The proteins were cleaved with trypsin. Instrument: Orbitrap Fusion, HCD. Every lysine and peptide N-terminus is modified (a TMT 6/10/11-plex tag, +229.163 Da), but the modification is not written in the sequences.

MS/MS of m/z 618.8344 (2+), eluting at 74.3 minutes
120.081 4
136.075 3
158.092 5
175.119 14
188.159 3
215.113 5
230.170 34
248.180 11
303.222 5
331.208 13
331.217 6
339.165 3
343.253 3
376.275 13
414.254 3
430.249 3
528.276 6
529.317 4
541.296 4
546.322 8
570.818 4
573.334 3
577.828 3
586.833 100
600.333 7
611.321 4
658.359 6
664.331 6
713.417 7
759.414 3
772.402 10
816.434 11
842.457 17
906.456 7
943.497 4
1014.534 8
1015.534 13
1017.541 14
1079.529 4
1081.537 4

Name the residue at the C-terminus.
Arginine, symbol R.

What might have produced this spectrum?
1) TM(+15.99)WIEVGR - 99%

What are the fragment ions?
- y1 +R, 175.119
- y3 +VG, 331.208
- y5 +IE, 573.334
- y6 +W, 759.414
- b1 +T, 331.217
- b3 +M(+15.99)W, 664.331
- b5 +IE, 906.456
- y1-NH3, 158.092
- y2-NH3, 215.113
- b2-CH4SO, 414.254
- b3-CH4SO, 600.333
- b4-CH4SO, 713.417
- b5-CH4SO, 842.457
- a1, 303.222
- precursor-CH4SO++, 586.833
- whole tag, 230.170

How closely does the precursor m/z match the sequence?
Calculation gives m/z 618.8340, hence an error of +0.6 ppm.